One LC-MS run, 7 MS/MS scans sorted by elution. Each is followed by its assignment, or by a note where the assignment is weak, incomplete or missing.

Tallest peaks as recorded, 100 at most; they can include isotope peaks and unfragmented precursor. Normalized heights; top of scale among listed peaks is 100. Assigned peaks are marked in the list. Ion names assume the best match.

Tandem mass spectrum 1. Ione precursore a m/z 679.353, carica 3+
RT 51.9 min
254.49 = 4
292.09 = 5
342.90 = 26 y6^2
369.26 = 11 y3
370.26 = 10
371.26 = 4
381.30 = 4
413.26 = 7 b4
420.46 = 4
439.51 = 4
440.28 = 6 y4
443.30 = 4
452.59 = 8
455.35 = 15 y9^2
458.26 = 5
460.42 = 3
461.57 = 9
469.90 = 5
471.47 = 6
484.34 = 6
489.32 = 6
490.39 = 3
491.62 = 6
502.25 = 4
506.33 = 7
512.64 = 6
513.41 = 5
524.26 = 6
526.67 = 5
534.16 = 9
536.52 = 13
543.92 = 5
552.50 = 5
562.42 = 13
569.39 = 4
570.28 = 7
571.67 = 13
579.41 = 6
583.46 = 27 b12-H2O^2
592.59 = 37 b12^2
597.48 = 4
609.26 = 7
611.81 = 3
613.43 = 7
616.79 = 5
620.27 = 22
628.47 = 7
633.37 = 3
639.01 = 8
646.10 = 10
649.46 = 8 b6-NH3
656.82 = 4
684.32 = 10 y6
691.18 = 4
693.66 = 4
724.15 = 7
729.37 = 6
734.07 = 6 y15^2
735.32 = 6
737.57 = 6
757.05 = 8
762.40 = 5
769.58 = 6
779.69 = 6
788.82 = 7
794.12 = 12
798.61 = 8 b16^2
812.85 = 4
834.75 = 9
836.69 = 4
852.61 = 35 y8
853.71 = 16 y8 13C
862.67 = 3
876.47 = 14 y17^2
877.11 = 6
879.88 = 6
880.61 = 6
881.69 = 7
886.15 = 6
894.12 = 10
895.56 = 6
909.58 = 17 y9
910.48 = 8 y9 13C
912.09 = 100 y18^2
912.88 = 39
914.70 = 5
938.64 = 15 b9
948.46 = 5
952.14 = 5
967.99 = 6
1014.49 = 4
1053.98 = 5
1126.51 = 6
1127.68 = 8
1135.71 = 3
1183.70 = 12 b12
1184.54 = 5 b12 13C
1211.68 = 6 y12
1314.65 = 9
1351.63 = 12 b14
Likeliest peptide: IVAERPGTNSTGPAPM(ox)APPR isolated at M+1 (0.90)
Backbone bonds with an ion: 11 of 19

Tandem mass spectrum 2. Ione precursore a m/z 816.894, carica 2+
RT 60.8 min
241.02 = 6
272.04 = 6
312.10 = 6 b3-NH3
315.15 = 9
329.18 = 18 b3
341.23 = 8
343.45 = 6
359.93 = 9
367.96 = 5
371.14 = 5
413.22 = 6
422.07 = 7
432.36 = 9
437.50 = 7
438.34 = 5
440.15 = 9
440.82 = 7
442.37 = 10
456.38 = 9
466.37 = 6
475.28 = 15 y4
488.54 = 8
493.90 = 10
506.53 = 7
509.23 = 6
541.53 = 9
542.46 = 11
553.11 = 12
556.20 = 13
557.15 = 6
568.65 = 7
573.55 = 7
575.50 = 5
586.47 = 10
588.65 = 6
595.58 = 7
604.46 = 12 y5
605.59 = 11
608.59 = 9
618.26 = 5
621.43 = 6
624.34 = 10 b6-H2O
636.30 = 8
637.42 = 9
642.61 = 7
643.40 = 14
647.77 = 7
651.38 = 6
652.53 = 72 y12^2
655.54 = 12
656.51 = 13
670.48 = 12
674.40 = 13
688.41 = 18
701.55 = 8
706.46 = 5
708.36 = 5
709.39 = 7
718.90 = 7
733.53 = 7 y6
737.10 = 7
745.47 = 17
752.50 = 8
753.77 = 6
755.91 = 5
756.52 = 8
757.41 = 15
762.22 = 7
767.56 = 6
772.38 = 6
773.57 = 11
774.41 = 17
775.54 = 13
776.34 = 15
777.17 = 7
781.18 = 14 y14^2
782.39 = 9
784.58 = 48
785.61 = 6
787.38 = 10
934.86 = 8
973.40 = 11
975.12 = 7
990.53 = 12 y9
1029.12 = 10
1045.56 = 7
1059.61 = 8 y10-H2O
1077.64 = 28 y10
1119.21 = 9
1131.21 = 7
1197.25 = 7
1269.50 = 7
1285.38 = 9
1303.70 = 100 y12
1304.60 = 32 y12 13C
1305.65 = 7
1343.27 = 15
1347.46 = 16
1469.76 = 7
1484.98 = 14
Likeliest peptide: AQEPESGLSEETQVK isolated at M+1 (0.90)
Backbone bonds with an ion: 7 of 14

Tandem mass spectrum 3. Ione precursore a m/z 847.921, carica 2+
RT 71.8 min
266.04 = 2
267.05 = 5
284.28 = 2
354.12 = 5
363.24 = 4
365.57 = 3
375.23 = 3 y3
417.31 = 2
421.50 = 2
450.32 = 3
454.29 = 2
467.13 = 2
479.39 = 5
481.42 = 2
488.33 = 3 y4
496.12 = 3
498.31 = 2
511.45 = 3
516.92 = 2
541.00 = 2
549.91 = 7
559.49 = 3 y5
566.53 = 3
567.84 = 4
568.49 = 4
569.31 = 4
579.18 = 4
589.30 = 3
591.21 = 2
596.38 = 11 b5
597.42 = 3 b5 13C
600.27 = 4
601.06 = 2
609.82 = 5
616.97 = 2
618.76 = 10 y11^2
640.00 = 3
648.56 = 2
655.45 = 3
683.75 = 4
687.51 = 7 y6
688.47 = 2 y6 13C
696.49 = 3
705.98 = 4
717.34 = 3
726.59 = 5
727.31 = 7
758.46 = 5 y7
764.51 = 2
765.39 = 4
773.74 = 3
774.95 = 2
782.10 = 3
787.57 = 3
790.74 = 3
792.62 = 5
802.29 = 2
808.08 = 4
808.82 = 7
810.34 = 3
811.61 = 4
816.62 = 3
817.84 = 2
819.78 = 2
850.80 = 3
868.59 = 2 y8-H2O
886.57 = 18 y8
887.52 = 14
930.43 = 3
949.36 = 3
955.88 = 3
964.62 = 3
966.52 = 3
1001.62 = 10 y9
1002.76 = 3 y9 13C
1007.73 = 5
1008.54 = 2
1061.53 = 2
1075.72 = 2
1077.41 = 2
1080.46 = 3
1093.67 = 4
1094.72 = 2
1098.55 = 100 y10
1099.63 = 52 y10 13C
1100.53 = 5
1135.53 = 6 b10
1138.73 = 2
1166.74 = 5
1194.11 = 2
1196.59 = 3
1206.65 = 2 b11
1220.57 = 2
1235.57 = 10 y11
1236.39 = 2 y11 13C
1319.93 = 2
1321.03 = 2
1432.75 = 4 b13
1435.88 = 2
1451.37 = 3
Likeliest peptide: LESEHPDQAQAILSR isolated at M+1 (0.90)
Backbone bonds with an ion: 10 of 14

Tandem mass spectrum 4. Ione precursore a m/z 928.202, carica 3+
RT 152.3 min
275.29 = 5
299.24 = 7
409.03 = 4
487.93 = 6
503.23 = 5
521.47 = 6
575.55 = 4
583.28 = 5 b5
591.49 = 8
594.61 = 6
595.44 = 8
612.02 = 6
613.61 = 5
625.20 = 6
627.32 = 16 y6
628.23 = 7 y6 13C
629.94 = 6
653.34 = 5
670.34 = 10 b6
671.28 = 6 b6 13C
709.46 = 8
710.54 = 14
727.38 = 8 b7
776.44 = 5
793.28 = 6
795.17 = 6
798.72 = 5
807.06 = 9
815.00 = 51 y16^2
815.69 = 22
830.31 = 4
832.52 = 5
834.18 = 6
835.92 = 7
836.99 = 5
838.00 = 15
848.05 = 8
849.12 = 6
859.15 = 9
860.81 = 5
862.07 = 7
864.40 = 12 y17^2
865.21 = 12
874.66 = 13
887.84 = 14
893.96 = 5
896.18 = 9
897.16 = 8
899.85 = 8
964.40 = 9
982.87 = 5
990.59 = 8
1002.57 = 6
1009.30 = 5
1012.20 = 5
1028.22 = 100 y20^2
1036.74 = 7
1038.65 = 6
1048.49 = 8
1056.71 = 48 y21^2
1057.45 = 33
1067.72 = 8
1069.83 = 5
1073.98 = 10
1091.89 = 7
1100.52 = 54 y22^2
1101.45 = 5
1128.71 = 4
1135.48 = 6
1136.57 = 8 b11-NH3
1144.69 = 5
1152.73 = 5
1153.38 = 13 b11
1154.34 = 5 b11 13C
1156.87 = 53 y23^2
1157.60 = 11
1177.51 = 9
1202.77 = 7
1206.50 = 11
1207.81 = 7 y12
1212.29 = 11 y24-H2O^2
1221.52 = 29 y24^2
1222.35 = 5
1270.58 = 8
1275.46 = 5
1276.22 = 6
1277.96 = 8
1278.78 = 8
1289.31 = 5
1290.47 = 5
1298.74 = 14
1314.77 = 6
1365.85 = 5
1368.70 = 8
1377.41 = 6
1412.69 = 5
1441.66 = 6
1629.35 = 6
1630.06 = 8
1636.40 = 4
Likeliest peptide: NLLEISGPETVPLPNVPSIALPSKPAK isolated at M+1 (0.65) / NLLEISGPETVPLPN(deam)VPSIALPSKPAK (0.20)
Either deamidation, or the instrument picked a heavier isotope.

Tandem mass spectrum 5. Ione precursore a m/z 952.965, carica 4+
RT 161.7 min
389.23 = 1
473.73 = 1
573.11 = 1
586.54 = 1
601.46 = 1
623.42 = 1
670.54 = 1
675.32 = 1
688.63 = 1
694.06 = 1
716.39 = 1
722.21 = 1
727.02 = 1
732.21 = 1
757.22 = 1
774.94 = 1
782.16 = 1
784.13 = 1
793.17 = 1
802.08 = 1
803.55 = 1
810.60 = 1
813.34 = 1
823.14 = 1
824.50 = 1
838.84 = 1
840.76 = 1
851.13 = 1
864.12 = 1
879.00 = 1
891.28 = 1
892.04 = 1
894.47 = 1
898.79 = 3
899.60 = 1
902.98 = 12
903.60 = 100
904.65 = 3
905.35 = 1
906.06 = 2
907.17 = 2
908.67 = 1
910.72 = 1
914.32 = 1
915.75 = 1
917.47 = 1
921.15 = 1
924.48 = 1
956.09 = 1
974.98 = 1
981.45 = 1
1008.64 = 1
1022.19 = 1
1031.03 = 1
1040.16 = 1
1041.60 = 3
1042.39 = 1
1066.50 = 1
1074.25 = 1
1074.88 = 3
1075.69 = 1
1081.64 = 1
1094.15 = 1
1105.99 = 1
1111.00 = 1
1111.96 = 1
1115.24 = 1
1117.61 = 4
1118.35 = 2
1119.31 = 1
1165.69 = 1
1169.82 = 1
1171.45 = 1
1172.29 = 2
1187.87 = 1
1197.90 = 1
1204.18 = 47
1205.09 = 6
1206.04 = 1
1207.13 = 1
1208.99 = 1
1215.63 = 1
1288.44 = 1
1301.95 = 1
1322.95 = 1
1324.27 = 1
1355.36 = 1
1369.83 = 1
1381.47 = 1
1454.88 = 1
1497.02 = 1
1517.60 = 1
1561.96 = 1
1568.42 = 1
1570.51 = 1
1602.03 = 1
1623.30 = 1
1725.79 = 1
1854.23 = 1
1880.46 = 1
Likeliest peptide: no peptide assigned

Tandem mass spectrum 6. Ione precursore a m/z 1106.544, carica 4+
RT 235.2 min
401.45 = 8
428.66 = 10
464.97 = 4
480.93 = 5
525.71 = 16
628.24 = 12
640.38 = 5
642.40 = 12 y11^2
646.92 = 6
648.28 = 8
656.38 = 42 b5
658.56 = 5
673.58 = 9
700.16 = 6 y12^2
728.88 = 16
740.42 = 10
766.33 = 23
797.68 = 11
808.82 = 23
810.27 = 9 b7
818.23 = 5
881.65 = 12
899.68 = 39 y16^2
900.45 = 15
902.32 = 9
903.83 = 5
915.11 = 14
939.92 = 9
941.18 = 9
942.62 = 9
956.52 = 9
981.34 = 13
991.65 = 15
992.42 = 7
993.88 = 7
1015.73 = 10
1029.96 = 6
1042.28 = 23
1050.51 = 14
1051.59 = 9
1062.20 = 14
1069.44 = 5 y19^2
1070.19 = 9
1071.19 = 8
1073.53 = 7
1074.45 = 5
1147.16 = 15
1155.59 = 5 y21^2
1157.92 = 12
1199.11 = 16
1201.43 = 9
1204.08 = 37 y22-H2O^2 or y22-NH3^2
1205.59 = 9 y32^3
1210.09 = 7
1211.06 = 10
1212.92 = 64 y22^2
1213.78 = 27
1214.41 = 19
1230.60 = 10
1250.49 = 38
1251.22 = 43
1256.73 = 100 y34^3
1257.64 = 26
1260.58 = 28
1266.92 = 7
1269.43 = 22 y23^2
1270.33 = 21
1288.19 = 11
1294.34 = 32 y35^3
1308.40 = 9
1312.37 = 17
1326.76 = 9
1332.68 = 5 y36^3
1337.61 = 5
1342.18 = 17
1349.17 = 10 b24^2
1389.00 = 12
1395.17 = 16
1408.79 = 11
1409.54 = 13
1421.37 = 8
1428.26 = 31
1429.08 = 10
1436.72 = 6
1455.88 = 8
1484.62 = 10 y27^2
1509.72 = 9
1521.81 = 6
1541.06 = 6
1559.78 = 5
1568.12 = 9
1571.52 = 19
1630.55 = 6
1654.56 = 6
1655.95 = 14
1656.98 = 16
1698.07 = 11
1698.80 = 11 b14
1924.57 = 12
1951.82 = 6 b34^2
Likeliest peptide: LQWDIPGEC(cam)Q(deam)EVIETSLNTANLLANDVDFHSFPFVAFGK (0.30) / LQWDIPGEC(cam)QEVIETSLN(deam)TANLLANDVDFHSFPFVAFGK (0.20) / LQWDIPGEC(cam)QEVIETSLNTANLLAN(deam)DVDFHSFPFVAFGK (0.10) / LQWDIPGEC(cam)QEVIETSLNTANLLANDVDFHSFPFVAFGK isolated at M+1 (0.05) / something unlisted (0.35)

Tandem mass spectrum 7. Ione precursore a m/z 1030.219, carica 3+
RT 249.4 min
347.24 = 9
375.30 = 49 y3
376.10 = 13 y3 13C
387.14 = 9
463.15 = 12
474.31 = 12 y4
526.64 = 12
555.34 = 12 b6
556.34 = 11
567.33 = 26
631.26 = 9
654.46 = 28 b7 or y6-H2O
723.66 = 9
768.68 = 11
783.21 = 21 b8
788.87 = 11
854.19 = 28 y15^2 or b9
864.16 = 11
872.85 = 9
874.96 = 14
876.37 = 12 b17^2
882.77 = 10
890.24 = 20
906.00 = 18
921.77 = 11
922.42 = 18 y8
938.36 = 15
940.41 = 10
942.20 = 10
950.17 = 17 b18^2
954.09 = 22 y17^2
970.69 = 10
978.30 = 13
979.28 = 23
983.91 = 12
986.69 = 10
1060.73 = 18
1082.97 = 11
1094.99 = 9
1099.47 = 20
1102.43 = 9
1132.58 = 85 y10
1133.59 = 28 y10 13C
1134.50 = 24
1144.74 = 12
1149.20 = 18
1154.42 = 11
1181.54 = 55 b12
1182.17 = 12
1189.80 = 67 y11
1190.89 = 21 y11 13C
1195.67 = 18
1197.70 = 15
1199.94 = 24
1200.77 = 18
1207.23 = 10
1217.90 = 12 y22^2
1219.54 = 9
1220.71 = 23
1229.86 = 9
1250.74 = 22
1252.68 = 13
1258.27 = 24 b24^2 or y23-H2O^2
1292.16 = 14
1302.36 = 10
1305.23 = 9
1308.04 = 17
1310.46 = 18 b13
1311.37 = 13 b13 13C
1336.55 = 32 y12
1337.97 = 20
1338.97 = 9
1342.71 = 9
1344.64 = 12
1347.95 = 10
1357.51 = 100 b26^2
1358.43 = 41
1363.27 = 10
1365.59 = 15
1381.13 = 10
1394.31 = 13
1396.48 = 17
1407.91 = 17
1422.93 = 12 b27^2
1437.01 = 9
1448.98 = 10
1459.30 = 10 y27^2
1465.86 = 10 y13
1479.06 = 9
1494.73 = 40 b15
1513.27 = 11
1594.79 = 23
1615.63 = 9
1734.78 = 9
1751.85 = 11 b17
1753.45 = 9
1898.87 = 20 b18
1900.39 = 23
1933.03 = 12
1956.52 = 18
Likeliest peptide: GLIDGVVEADLVEALQEFGPISYVVVMPK isolated at M+1 (0.90)
Backbone bonds with an ion: 15 of 28

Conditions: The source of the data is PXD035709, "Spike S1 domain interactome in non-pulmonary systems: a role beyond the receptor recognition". Derived from Homo sapiens. Mem-PER membrane protein extraction; S1-Fc pulldown on Dynabeads protein G with a pre-clearing bead control; SDS elution; S-Trap tryptic digestion; nanoLC C18 260 min gradient, LTQ Orbitrap XL, DDA top10 CID. Digestion was done with trypsin. Fragmentation used: CID. Fragments were measured at unit resolution, so match them within 0.5 m/z.